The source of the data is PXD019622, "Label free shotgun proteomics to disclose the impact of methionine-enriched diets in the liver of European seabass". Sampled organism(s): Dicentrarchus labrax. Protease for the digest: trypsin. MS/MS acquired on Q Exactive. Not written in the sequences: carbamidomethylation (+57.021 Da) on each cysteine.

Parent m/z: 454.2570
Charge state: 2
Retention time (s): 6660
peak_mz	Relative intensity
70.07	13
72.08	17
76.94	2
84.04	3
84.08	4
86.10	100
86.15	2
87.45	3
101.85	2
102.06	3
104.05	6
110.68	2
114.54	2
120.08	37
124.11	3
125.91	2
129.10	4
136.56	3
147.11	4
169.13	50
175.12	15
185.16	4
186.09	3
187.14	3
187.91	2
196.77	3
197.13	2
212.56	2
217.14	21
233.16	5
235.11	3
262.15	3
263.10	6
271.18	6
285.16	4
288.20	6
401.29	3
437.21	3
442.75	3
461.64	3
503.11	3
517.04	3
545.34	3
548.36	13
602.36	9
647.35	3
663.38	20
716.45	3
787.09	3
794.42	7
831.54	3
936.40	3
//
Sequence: LMDFLLR
Certainty: very high
Modifications: none
Formula: C42H70N10O10S
Precursor error: -0.3 ppm
Explained intensity: 56%
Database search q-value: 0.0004
Species: Dicentrarchus labrax
Precursor neutral mass: 906.499 Da
Order taken from the database: none
Fragment annotation:
86.10 immonium L/I
104.05 immonium M
120.08 immonium F
175.12 y1
217.14 a2
235.11 int DF-CO
263.10 int DF
271.18 y2-NH3
288.20 y2
401.29 y3
548.36 y4
663.38 y5
794.42 y6